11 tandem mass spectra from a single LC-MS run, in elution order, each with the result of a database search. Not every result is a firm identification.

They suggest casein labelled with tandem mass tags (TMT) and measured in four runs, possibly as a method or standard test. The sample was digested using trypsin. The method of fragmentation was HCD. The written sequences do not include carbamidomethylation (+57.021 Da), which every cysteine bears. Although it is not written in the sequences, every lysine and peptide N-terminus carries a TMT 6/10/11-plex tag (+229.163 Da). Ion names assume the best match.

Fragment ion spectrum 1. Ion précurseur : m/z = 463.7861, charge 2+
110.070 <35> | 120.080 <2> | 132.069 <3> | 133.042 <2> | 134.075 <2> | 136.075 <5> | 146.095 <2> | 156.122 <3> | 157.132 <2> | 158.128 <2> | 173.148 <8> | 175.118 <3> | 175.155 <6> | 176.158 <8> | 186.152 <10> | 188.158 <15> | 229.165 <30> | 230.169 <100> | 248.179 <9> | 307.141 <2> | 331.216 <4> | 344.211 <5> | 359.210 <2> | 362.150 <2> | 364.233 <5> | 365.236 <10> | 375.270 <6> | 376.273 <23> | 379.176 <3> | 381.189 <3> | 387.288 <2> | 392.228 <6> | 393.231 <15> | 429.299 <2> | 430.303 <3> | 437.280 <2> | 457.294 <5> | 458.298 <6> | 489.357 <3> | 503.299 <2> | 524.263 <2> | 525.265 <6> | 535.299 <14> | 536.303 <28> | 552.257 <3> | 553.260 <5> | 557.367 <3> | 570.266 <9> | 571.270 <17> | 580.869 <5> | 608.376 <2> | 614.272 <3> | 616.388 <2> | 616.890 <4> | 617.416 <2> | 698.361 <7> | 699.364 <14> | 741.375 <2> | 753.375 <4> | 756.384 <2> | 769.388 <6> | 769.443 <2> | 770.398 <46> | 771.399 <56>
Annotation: nothing assigned
Interpretation: not identified

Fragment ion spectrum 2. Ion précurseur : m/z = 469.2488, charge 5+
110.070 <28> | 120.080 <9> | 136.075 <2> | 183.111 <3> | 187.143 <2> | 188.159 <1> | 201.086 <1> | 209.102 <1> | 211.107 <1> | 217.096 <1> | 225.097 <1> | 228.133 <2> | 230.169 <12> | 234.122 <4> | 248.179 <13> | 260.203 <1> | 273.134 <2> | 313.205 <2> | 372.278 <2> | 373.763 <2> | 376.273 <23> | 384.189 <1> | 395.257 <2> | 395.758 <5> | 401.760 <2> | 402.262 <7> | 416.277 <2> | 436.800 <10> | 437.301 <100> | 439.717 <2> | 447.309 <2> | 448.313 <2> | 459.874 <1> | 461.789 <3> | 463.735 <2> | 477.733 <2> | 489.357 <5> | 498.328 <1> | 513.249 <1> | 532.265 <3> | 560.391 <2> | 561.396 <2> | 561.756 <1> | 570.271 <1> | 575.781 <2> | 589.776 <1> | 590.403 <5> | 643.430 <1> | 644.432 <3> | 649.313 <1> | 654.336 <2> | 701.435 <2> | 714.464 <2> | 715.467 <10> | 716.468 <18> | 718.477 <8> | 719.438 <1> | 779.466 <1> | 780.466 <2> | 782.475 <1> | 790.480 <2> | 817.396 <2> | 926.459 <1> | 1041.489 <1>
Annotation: nothing assigned
Interpretation: none found

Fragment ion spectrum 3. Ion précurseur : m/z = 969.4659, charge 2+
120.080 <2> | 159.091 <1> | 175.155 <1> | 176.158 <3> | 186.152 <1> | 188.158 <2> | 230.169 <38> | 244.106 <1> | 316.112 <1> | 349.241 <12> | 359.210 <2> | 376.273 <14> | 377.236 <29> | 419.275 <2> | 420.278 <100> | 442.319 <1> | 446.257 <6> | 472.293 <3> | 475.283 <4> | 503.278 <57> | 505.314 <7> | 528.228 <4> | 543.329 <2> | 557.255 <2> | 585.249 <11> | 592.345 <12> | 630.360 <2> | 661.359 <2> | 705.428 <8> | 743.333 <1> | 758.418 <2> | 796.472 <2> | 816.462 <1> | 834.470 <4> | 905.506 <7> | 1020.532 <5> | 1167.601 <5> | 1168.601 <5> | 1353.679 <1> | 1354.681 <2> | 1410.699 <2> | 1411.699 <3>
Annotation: nothing assigned
Interpretation: no confident match

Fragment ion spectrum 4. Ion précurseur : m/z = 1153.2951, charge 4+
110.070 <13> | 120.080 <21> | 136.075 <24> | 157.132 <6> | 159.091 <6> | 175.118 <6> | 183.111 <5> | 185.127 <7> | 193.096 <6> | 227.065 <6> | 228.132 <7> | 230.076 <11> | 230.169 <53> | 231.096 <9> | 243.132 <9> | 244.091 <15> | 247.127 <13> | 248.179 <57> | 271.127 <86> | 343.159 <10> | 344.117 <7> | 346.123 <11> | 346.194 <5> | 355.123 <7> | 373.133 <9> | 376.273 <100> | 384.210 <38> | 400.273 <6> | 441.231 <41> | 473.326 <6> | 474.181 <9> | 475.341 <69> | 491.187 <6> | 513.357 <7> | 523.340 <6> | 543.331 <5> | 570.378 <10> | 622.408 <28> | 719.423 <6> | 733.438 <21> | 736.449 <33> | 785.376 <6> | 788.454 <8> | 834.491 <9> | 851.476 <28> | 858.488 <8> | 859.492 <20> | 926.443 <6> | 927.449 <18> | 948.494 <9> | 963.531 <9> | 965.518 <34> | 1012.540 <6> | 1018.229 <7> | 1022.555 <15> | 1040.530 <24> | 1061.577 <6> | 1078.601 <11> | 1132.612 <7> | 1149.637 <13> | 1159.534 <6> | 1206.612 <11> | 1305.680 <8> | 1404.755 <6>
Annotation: nothing assigned
Interpretation: none found

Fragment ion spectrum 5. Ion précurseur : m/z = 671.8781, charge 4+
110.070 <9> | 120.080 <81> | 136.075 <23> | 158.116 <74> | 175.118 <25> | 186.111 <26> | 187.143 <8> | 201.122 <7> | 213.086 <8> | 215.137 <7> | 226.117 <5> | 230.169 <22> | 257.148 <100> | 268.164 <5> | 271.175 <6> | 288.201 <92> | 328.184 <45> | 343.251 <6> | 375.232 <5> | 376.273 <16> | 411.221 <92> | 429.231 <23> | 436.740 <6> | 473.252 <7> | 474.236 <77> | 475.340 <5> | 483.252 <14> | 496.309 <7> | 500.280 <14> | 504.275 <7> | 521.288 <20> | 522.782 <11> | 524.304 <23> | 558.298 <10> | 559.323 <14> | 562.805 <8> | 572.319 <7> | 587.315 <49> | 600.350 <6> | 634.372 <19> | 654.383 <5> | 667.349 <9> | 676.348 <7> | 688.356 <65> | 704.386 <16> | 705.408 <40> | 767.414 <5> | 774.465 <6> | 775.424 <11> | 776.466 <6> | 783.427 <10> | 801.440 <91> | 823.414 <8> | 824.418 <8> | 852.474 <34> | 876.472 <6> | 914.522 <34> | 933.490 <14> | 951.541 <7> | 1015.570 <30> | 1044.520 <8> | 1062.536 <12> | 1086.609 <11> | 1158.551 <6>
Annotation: nothing assigned
Interpretation: none found

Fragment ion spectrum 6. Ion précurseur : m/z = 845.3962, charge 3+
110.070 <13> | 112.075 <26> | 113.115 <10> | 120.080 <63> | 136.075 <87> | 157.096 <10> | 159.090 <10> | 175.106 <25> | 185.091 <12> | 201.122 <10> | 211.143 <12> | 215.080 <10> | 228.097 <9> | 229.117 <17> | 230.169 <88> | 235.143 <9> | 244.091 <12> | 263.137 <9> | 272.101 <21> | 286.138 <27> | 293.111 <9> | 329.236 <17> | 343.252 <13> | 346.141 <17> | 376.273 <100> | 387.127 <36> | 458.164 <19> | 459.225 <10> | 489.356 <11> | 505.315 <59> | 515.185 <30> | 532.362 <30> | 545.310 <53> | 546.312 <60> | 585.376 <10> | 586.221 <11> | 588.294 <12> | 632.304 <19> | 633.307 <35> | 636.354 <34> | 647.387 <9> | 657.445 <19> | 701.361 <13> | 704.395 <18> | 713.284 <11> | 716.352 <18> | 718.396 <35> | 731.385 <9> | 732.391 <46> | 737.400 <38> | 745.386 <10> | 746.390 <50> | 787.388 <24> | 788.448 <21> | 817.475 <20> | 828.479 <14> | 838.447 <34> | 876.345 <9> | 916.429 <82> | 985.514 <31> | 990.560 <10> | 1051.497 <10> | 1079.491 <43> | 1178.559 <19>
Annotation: nothing assigned
Interpretation: none found

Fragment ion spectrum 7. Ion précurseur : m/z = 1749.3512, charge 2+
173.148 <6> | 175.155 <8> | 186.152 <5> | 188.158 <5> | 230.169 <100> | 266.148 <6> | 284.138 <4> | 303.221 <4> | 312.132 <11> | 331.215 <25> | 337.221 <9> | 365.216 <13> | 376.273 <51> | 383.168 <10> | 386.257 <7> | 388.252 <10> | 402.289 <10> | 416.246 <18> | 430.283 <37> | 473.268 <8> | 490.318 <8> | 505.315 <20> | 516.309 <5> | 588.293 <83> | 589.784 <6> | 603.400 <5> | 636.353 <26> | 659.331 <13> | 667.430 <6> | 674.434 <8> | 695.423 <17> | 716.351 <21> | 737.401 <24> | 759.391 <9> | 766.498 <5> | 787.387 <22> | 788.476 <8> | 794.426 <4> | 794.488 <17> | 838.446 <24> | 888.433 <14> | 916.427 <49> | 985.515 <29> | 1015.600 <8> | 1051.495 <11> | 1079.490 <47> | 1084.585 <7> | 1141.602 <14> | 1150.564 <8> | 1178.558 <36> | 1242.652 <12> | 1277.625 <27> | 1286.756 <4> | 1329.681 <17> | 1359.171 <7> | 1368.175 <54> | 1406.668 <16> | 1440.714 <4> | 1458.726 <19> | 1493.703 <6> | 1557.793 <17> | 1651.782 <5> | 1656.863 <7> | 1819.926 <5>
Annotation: nothing assigned
Interpretation: no confident match

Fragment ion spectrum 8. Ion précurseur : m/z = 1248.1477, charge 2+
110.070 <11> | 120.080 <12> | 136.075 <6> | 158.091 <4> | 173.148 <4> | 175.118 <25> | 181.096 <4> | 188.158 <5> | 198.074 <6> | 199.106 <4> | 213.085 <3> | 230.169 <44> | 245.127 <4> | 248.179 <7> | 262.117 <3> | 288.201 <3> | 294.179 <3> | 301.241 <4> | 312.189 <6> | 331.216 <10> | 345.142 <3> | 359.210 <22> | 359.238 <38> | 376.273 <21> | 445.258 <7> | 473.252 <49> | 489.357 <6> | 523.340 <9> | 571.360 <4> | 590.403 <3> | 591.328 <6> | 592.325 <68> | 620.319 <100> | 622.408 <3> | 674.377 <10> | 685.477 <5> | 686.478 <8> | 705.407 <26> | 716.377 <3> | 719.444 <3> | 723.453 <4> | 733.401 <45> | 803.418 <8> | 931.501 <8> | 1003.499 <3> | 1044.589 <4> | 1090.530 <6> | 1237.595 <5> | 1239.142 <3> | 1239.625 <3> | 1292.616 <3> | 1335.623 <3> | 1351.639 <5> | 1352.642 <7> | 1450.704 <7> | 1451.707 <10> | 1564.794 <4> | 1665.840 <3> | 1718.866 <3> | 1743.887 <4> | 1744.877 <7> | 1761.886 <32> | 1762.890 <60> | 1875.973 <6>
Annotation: nothing assigned
Interpretation: no confident match

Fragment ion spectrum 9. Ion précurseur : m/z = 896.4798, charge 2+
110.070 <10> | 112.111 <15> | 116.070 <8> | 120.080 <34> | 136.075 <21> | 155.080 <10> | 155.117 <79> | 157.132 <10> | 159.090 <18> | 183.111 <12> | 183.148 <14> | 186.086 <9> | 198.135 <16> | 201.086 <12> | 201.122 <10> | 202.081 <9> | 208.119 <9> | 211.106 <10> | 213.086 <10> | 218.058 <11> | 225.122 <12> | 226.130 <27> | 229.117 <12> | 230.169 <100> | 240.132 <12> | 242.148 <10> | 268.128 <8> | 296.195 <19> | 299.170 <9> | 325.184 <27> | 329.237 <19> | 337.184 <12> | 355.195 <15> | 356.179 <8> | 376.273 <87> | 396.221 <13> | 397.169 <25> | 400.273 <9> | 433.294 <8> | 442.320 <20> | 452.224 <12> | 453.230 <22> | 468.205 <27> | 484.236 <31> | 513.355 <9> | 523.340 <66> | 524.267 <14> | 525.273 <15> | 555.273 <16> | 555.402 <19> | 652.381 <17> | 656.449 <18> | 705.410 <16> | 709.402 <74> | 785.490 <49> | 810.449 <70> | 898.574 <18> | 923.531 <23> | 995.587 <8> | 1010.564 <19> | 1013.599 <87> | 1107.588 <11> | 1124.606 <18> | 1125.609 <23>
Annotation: nothing assigned
Interpretation: unidentified

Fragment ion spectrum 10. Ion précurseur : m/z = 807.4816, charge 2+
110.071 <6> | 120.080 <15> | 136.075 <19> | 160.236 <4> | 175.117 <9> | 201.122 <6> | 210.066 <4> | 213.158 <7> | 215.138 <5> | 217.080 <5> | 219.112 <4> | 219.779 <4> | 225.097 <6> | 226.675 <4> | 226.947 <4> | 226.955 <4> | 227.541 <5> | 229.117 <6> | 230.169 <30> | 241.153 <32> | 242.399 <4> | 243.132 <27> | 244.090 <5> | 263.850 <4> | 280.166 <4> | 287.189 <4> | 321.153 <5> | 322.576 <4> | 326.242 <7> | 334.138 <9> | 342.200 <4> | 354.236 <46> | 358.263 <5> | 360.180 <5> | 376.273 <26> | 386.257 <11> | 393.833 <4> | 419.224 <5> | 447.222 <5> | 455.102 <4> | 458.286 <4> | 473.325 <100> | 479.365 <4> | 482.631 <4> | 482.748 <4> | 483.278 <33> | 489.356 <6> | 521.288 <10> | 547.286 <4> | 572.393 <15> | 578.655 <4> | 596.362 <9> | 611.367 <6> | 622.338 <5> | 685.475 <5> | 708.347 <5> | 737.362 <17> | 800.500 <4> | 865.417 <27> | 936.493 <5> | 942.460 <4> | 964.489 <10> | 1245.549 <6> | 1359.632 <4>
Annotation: nothing assigned
Interpretation: no peptide assigned

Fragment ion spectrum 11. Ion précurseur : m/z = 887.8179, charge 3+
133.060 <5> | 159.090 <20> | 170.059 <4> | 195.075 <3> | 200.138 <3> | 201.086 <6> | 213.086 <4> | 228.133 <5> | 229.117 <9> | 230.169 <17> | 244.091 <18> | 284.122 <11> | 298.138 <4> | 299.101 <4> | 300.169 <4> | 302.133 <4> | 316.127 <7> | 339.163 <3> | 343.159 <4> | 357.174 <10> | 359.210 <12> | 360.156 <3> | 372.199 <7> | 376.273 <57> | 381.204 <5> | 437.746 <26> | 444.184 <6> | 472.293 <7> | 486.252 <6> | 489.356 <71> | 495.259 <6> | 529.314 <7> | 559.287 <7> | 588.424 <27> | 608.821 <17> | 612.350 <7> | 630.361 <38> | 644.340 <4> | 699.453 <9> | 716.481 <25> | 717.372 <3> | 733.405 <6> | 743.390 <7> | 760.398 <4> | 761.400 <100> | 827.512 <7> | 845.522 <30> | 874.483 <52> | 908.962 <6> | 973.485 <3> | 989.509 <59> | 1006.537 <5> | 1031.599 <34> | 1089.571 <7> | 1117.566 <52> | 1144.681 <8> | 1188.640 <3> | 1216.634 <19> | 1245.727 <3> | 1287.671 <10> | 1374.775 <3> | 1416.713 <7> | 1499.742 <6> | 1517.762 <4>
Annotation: nothing assigned
Interpretation: none found